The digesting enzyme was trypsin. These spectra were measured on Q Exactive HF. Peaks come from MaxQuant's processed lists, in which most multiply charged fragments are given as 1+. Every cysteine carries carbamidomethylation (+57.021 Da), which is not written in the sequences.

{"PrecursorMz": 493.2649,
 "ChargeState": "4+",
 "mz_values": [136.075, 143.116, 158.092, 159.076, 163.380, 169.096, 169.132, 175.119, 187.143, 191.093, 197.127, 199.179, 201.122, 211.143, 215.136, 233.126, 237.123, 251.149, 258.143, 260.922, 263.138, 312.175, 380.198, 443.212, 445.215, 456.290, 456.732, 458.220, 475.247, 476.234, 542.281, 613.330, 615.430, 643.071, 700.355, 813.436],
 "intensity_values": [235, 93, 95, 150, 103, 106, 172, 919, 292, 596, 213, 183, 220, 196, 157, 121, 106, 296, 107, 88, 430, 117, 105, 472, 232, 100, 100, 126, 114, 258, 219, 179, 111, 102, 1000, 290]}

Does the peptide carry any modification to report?
No, none.

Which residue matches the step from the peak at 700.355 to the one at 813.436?
The separation is 113.081, consistent with leucine or isoleucine (L/I) at residue mass 113.084.

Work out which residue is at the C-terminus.
Arginine [R].

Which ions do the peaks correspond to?
* 700.355 = y6
* 175.119 = y1
* 443.212 = y3
* 263.138 = y4-NH3 2+
* 187.143 = a2
* 813.436 = y7
* 201.122 = internal LS
* 542.281 = y4
* 197.127 = b2-H2O
* 613.330 = y5
* 215.136 = b2
* 159.076 = internal TG
* 458.220 = b5
* 312.175 = y2
* 258.143 = internal SAV
* 158.092 = y1-NH3

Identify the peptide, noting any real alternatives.
  ITGADLTKDELLSAVMHR	99%

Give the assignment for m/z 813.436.
That's y7 at m/z 813.436, in other words the last 7 residues (LSAVMHR), charge 1+.